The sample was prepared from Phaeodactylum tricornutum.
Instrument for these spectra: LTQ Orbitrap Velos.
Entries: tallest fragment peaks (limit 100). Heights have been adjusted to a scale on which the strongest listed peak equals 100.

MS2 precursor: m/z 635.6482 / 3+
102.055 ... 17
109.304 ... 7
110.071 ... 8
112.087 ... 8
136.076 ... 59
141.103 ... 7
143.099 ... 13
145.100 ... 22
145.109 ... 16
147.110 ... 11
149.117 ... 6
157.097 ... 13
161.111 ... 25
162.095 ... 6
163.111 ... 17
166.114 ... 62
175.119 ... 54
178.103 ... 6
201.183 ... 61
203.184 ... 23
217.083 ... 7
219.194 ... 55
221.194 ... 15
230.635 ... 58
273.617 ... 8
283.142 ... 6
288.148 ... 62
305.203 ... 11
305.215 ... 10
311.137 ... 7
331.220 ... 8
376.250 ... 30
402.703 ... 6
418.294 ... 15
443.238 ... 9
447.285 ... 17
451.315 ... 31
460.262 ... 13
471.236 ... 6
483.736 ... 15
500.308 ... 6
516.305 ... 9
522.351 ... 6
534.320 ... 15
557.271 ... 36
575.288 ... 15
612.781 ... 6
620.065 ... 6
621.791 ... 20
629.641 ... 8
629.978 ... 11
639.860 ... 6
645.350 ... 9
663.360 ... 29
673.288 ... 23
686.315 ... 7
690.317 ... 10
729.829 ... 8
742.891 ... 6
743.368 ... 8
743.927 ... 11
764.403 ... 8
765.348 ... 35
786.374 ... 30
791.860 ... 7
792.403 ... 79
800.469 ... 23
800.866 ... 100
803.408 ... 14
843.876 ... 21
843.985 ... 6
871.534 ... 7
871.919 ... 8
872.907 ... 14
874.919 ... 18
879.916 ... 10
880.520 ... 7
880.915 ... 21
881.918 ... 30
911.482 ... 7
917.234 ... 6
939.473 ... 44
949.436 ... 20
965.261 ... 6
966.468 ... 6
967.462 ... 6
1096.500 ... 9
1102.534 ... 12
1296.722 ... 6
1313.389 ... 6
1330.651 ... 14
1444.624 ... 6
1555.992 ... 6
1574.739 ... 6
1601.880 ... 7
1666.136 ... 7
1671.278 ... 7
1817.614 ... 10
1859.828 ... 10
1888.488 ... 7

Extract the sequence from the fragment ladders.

The precursor, m/z 635.6482 with charge state 3+, has neutral mass 1903.923 Da.

y series, reading in from the C-terminus, initial value water plus a proton (19.018):
y1 175.119: +156.101 = R
y2 331.220: +156.101 = R
y3 460.262: +129.042 = E
y4 575.288: +115.026 = D
y5 690.317: +115.029 = D
y6 803.408: +113.091 = L/I
y7 966.468: +163.060 = Y
The gap from the last y ion to the whole peptide (MH+) is 938.46, which corresponds to a gap, not read here

b ladder, starting at 1.007 for a proton, read from the N-terminus:
b1 376.250: +375.243 = A with the terminal +304.21
b2 447.285: +71.035 = A
b3 534.320: +87.035 = S
b4 663.360: +129.040 = E
b5 792.403: +129.043 = E
b6 939.473: +147.070 = F
b7 1102.534: +163.061 = Y
b9 1330.651: +228.117 = perhaps D + L/I, or E + V (order unknown)

Record: peptide (+304.21)-AASEEFYIDDERR, matched; mass 1903.922 Da, calculated. The ladders do not distinguish L from I.

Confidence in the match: 99%
Assigned peaks: 792.403 -> b5, 166.114 -> y2(2+), 288.148 -> y4(2+), 136.076 -> Imm-Y, 230.635 -> y3(2+), 175.119 -> y1, 939.473 -> b6, 557.271 -> y8(2+), 765.348 -> y12(2+), 376.250 -> b1, 786.374 -> y6-NH3, 663.360 -> b4, 673.288 -> y5-NH3, 949.436 -> y7-NH3, 621.791 -> y9(2+), 102.055 -> Imm-E, 447.285 -> b2, 534.320 -> b3, 483.736 -> y7(2+), 575.288 -> y4, 803.408 -> y6, 1330.651 -> b9, 460.262 -> y3, 1102.534 -> b7, 629.978 -> prec-NH3(3+), 305.215 -> tag ion, 690.317 -> y5, 443.238 -> y3-NH3, 516.305 -> b3-H2O, 1096.500 -> y8-NH3, 645.350 -> b4-H2O, 331.220 -> y2, 629.641 -> prec-H2O(3+), 729.829 -> y11(2+), 112.087 -> Imm-R-NH3, 764.403 -> a5, 217.083 -> int SE, 311.137 -> int FY, 686.315 -> y10(2+), 911.482 -> a6, 283.142 -> int FY-CO, 967.462 -> y7 13C, 612.781 -> y9-H2O(2+), 966.468 -> y7